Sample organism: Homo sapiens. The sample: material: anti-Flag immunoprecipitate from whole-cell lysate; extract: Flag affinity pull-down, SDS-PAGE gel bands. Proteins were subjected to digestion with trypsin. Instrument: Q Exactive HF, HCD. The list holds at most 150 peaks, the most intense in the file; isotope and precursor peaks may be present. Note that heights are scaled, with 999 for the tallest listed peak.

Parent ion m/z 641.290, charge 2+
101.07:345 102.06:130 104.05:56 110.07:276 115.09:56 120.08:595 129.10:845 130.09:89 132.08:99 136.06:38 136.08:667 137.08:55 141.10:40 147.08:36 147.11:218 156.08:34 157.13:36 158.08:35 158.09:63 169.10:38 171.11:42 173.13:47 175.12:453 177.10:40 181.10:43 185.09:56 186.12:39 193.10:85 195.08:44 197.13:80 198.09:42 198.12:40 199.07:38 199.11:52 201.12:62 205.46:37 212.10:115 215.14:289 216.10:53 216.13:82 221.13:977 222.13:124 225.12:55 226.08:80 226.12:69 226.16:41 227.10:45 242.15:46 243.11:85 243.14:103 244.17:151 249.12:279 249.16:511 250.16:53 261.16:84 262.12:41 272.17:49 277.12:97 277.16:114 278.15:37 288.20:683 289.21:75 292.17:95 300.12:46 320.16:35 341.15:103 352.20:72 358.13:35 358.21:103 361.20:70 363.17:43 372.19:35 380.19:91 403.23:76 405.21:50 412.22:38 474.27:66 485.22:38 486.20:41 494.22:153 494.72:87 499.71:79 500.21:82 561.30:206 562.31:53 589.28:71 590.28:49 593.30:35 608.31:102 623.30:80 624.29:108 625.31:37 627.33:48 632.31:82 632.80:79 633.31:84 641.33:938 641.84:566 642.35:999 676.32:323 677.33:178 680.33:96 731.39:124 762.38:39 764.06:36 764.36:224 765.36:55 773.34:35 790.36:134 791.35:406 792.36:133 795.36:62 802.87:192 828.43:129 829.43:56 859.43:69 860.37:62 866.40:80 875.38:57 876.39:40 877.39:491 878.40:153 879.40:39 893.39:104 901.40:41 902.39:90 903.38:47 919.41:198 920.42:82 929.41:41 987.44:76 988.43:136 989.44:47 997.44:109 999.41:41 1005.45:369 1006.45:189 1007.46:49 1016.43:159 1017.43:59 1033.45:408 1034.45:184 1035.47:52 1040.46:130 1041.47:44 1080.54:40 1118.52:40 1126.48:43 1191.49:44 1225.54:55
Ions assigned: 175.12 is y1 +R, 288.20 is y2 +L, 403.23 is y3 +D, 474.27 is y4 +A, 561.30 is y5 +S, 676.32 is y6 +D, 791.35 is y7 +D, 919.41 is y8 +Q, 1033.45 is y9 +N, 249.12 is b2 +TF, 363.17 is b3 +N, 158.09 is y1-17, 773.34 is y7-18, 901.40 is y8-18, 902.39 is y8-17, 1016.43 is y9-17, 221.13 is a2, 358.13 is NQD internal, 101.07 is imm. Q, 120.08 is imm. F, 222.13 is a2+i, 289.21 is y2+i, 562.31 is y5+i, 677.33 is y6+i, 792.36 is y7+i, 903.38 is y8-17+i, 920.42 is y8+i, 1017.43 is y9-17+i, 1034.45 is y9+i
Shortlist:
1. TFNQDDSADLR, 99%
Modifications: none
Molecular formula: C52H80N16O22
Monoisotopic mass: 1280.5633 Da
Explained intensity: 32%
Protein match: Microtubule cross-linking factor 1 (MTCL1, Q9Y4B5)
Position in protein: 496-506
Residues whose order the peaks leave open: T1-F2